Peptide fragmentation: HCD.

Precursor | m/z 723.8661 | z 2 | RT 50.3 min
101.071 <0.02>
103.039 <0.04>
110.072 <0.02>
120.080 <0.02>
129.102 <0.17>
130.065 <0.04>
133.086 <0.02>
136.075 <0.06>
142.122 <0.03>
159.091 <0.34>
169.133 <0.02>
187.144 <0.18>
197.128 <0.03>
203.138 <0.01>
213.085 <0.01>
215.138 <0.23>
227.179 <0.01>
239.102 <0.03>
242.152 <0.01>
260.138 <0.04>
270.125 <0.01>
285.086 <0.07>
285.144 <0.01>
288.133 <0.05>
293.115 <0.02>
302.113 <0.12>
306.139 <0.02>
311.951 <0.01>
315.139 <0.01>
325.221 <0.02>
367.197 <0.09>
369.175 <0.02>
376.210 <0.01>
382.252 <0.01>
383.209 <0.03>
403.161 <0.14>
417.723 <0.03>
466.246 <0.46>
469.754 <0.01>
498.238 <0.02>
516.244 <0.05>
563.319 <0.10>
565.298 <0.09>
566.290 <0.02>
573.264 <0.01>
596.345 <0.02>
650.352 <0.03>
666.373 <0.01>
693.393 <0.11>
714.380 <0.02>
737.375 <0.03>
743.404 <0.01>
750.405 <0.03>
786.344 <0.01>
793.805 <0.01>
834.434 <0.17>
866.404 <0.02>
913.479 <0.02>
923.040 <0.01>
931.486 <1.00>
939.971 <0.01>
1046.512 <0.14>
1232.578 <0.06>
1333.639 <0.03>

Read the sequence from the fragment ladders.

The precursor has m/z 723.8661 and charge 2+, which gives a neutral mass of 1445.718 Da.

y series | from C-terminus | start H2O + H+ (19.018):
y2 239.102: +220.084 = possibly G + Y (order not shown)
y3 367.197: +128.095 = K
y5 563.319: +196.122 = possibly P + V (order not shown)
y6 650.352: +87.033 = S
y7 737.375: +87.023 = S
y8 834.434: +97.059 = P
y9 931.486: +97.052 = P
y10 1046.512: +115.026 = D
y12 1333.639: +287.127 = possibly M + R, or T + W (order not shown)
From the end of the y ladder to the whole peptide (MH+): 113.09 = L/I

Starting from a proton (1.007), the b series reads from the N-terminus:
b2 215.138: +214.131 = possibly L/I + T (order not shown)
b4 516.244: +301.106 = possibly D + W (order not shown)

Joining the ladders at b 215.138 and y 1333.639: 101.04 = T
Joining the ladders at b 215.138 and y 1046.512: 186.08 = W

Combined: LTWDPPSS[196.122]K[220.084]. These steps give only the mass of each gap. L = Leu or Ile.

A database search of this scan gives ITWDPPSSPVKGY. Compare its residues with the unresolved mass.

Gap 196.122 -> PV (196.121)
Gap 220.084 -> GY (220.085)
Calculated mass 1445.719 Da; observed 1445.718 Da.

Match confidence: secure, 99%
Assigned peaks: 136.075 imm(Y), 159.091 imm(W), 187.144 a2, 197.128 b2-H2O, 213.085 int DP, 215.138 b2, 239.102 y2, 260.138 int TW-CO, 270.125 int TW-H2O, 288.133 int TW, 302.113 int WD, 325.221 int PVK, 367.197 y3, 369.175 int PPSS, 383.209 b3-H2O, 403.161 int TWD, 417.723 y8++, 466.246 y9++, 498.238 b4-H2O, 516.244 b4, 563.319 y5, 565.298 int PPSSPV, 650.352 y6, 737.375 y7, 834.434 y8, 866.404 b8-H2O, 913.479 y9-H2O, 931.486 y9, 1046.512 y10, 1333.639 y12